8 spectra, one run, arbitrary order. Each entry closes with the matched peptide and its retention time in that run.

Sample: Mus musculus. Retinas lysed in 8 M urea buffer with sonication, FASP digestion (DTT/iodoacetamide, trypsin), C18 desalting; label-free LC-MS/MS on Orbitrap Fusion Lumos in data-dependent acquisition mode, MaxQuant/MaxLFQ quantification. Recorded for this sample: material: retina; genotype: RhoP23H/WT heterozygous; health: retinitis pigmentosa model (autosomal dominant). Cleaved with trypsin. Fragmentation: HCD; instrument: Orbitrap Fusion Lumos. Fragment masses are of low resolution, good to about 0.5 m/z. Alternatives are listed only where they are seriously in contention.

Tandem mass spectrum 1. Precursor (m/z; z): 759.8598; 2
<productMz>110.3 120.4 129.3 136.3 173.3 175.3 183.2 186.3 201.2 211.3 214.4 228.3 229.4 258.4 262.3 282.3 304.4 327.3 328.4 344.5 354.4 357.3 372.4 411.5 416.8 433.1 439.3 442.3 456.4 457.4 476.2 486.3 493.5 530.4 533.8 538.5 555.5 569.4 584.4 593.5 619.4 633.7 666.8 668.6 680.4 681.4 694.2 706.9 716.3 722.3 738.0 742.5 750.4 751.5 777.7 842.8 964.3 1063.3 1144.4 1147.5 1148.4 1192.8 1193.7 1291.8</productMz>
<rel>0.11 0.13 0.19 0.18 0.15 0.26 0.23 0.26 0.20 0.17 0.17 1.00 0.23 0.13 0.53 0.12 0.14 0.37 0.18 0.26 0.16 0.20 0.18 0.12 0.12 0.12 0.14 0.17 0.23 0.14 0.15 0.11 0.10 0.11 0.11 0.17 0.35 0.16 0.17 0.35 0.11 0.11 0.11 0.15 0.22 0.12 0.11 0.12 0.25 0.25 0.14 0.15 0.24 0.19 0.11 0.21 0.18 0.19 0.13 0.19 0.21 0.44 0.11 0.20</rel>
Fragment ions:
175.3,y1 +R
304.4,y2 +E
593.5,y4 +C(cam)E
722.3,y5 +E
1192.8,y9
1291.8,y10 +V
228.3,b2 +LN
327.3,b3 +V
456.4,b4 +E
555.5,b5 +V
668.6,b6 +I
211.3,b2-NH3
439.3,b4-NH3
538.5,b5-NH3
1193.7,y9 M+1
Top candidate: LNVEVIEEC(cam)EER
Match confidence: confident, 99%
Recorded at 54.8 min

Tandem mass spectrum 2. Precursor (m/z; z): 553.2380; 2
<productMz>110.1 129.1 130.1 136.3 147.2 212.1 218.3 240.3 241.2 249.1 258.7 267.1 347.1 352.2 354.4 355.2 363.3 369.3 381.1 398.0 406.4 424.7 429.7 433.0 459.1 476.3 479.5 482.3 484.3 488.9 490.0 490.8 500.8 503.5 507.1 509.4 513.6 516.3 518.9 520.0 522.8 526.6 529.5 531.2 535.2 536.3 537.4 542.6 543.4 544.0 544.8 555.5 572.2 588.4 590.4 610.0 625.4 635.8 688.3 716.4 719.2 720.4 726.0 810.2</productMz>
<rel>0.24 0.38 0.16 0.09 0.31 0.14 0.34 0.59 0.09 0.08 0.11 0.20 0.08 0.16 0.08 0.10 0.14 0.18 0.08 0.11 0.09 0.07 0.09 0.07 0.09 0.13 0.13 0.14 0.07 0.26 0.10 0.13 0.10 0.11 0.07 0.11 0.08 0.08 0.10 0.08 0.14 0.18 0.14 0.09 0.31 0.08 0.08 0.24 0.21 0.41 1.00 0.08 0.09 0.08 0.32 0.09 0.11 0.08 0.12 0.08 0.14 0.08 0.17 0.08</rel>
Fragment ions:
147.2,y1 +K
218.3,y2 +A
347.1,y3 +E
476.3,y4 +E
590.4,y5 +N
424.7,y7²⁺ +EE
488.9,y8²⁺ +Q
516.3,b4
129.1,y1-H2O
240.3,b2-H2O
369.3,b3-H2O
544.0,parent-H2O²⁺
Top candidate: EQEENEEAK
Match confidence: confident, 99%
Recorded at 27.5 min

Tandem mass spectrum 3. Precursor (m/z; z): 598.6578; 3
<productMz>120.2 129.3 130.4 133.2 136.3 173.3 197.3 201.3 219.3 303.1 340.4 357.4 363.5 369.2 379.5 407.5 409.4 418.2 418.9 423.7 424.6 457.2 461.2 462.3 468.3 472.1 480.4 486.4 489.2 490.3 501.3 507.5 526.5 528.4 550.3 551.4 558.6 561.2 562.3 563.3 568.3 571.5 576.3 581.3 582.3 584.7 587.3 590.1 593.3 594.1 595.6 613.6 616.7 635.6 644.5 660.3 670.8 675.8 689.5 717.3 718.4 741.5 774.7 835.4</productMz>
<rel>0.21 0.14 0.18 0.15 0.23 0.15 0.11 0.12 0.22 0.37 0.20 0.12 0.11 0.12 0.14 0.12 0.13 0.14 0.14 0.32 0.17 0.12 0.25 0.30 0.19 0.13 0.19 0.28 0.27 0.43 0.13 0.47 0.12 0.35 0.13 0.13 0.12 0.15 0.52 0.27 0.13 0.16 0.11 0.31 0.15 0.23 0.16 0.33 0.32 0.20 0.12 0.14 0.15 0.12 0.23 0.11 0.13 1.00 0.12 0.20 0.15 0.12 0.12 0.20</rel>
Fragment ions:
461.2,y4
562.3,y5 +T
835.4,y7 +C(cam)L
418.2,y7²⁺
644.5,y11²⁺
507.5,b4
303.1,b5²⁺ +P
717.3,b6 +L
423.7,b7²⁺ +E
480.4,b8²⁺ +L
489.2,b4-H2O
490.3,b4-NH3
Top candidate: QHQIPLELC(cam)LTSNIK
Match confidence: confident, 99%
Recorded at 58.9 min

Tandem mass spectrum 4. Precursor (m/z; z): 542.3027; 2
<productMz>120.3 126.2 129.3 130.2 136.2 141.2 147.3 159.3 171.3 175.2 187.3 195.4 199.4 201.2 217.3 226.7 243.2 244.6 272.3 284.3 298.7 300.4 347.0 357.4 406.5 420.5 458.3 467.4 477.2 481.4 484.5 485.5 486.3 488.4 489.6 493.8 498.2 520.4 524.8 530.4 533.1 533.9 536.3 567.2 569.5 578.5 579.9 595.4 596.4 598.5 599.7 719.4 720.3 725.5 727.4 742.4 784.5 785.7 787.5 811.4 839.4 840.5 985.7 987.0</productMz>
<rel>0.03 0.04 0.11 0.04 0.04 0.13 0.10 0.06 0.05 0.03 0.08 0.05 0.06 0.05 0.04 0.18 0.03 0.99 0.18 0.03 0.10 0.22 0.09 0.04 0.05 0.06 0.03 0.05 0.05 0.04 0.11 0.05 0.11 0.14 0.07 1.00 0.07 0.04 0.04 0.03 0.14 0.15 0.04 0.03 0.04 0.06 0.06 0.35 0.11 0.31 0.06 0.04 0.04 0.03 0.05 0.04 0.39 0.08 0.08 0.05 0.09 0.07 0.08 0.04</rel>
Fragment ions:
147.3,y1 +K
598.5,y5
244.6,b2 +EN
486.3,b4 +LE
727.4,b6 +LQ
129.3,y1-H2O
458.3,a4
599.7,y5 M+1
Top candidate: ENLELQPLK
Match confidence: fairly confident, 90%
Recorded at 57.1 min

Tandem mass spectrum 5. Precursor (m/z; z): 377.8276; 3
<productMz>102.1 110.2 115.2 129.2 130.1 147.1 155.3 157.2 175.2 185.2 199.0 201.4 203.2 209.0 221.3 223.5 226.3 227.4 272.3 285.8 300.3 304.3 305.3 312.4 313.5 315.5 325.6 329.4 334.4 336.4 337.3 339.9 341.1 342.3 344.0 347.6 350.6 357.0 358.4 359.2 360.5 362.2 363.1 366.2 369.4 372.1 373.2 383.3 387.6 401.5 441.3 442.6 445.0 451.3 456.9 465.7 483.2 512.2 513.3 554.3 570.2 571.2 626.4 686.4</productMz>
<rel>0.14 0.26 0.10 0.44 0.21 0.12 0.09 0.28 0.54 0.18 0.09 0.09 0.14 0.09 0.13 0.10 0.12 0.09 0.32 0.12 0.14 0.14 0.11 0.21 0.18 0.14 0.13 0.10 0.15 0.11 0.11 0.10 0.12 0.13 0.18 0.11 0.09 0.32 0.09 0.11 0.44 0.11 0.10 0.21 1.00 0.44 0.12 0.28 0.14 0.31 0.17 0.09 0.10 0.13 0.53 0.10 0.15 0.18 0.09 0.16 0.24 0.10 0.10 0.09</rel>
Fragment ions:
175.2,y1 +R
312.4,y2 +H
383.3,y3 +A
512.2,y4 +E
300.3,y5²⁺ +S
686.4,y6 +S
344.0,y6²⁺
401.5,y7²⁺ +D
203.2,b2 +DS
372.1,parent-H2O³⁺
110.2,H immonium
Top candidate: DSQDSSEAHR
Match confidence: confident, 99%
Recorded at 26.5 min

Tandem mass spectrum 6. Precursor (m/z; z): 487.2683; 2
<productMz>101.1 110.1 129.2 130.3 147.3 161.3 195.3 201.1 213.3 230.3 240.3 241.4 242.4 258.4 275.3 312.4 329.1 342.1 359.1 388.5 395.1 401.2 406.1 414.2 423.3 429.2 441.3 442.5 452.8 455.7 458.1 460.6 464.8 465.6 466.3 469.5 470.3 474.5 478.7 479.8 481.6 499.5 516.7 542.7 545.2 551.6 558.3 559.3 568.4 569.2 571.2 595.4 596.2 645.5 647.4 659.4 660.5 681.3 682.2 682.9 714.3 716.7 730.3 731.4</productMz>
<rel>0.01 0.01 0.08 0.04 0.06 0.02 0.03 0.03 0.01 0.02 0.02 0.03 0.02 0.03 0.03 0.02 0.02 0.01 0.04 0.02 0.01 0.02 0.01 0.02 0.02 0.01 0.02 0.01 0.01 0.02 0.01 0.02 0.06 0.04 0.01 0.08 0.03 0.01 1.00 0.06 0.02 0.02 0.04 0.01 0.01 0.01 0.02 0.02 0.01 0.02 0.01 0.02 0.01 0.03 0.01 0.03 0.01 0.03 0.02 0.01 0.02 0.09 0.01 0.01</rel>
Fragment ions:
147.3,y1 +K
275.3,y2 +K
388.5,y3 +L
516.7,y4 +Q
645.5,y5 +E
716.7,y6 +A
359.1,y6²⁺
129.2,y1-H2O
241.4,b2-NH3
441.3,b4-NH3
230.3,a2
478.7,parent-H2O²⁺
Top candidate: QEAEQLKK
Match confidence: confident, 99%
Recorded at 28.2 min

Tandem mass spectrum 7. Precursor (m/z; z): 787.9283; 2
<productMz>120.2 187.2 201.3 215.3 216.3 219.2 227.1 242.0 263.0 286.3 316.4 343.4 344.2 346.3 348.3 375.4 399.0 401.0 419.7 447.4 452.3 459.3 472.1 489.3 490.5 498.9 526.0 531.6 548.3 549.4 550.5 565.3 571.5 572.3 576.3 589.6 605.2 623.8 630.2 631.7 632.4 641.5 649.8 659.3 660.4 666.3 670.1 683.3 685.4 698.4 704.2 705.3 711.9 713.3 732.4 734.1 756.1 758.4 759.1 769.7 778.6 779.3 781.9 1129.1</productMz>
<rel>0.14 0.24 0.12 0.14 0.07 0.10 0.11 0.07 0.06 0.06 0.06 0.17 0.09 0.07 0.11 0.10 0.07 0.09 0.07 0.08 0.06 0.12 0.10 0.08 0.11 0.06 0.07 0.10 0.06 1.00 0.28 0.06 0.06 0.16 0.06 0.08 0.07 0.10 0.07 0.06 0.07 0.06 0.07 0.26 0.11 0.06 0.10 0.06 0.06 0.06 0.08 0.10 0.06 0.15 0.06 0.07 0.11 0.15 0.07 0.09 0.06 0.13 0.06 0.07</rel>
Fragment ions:
346.3,y3 +NGR
459.3,y4 +L
572.3,y5 +L
659.3,y6 +S
758.4,y7 +V
219.2,b2 +FA
348.3,b3 +E
447.4,b4 +V
576.3,b5 +E
641.5,y6-H2O
670.1,y12-H2O²⁺
548.3,a5
660.4,y6 M+1
Top candidate: FAEVEQLVSLLNGR
Match confidence: confident, 99%
Recorded at 82.8 min

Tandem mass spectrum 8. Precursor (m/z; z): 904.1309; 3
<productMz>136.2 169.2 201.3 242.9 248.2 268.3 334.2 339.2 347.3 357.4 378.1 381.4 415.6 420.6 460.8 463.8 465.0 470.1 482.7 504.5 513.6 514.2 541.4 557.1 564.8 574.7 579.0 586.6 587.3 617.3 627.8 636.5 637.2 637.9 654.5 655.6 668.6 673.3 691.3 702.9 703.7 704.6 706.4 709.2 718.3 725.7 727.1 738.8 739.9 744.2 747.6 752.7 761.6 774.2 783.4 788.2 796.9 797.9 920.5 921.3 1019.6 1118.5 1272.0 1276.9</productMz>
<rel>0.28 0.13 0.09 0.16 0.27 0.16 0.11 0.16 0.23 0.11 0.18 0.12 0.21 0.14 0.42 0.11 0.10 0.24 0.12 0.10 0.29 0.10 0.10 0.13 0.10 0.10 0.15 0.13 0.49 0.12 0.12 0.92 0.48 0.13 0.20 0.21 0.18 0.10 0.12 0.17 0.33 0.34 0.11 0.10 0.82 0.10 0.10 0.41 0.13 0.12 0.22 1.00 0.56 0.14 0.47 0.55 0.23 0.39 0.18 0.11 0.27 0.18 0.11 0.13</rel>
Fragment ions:
248.2,y2 +TK
347.3,y3 +V
704.6,y6 +EDL
920.5,y8 +SE
1019.6,y9 +V
1118.5,y10 +V
1276.9,y12 +SA
617.3,b6
470.1,b9²⁺ +HLA
513.6,b10²⁺ +S
579.0,b11²⁺ +M
636.5,b12²⁺ +D
718.3,b13²⁺ +Y
761.6,b14²⁺ +S
796.9,b15²⁺ +A
709.2,b13-H2O²⁺
752.7,b14-H2O²⁺
788.2,b15-H2O²⁺
169.2,a2
136.2,Y immonium
Top candidate: VPGLLHHLASMDYSAVVSEEDLVTK
Match confidence: confident, 99%
Recorded at 69.4 min